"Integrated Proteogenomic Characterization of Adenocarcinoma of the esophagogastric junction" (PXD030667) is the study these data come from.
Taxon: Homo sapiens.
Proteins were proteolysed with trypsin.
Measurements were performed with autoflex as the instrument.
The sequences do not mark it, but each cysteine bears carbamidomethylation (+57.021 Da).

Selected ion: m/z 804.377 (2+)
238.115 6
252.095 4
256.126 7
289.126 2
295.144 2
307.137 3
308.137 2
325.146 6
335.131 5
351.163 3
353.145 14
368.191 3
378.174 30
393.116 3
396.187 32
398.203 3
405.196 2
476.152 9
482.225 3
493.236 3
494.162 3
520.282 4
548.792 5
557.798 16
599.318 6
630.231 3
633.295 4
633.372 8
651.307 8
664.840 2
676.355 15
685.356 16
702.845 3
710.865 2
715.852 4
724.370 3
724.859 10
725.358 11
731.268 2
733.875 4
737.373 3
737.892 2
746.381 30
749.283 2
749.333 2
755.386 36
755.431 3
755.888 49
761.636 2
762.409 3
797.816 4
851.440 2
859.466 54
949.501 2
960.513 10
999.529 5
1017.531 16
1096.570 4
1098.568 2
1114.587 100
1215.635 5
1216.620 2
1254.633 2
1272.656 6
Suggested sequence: AS[Phospho]PGTPGTPELRPTF
Probability correct: 99%
PTMs: phosphorylation on S2
Share of listed intensity explained: 72%
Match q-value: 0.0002
Source protein: LIM domain-binding protein 3 (LDB3, O75112)
Precursor neutral mass: 1606.739 Da
Cleavage: one end was not made by the enzyme
Order not fixed by the main ion series: A1-S2, R12-F15
Assigned peaks:
238.115 b3-H3PO4
256.126 internal PGT
295.144 b4-H3PO4
393.116 b4
396.187 b5-H3PO4
476.152 b5-H2O
482.225 internal PGTPE
493.236 b6-H3PO4
494.162 b5
520.282 y4
548.792 y10-H2O^2
557.798 y10^2
599.318 y11-H2O^2
630.231 b7-H2O
633.372 y5
651.307 b8-H3PO4
676.355 y13-H2O^2
685.356 y13^2
731.268 b8-H2O
749.283 b8
755.386 prec-H3PO4^2
755.888 prec-H3PO4^2 isotope
762.409 y6
859.466 y7
960.513 y8
999.529 y9-H2O
1017.531 y9
1096.570 y10-H2O
1114.587 y10
1215.635 y11
1254.633 y12-H2O
1272.656 y12